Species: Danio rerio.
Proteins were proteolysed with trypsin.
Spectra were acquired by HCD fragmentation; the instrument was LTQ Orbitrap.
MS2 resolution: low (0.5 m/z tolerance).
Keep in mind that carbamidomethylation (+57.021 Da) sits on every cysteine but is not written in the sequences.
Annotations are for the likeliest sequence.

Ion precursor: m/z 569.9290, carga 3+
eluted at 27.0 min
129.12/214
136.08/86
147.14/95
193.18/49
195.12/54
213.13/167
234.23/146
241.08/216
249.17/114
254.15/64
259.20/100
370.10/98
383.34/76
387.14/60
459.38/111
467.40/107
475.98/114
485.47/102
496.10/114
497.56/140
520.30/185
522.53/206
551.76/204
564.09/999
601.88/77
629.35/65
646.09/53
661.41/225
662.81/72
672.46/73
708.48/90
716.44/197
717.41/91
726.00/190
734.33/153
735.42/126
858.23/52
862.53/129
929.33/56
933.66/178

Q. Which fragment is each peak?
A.
* 147.14 = y1+
* 234.23 = y2+
* 734.33 = y6+
* 862.53 = y7+
* 933.66 = y8+
* 467.40 = y8++
* 661.41 = y11++
* 726.00 = y12++
* 387.14 = b3+
* 129.12 = y1-H2O+
* 716.44 = y6-H2O+
* 522.53 = y9-H2O++
* 241.08 = b2-NH3+
* 370.10 = b3-NH3+
* 629.35 = b5-H2O+
* 672.46 = b11-H2O++
* 564.09 = precursor-H2O+++
* 717.41 = y6-H2O+ isotope

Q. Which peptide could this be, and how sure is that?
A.
  QEEEMQAKEEELSK (almost certain)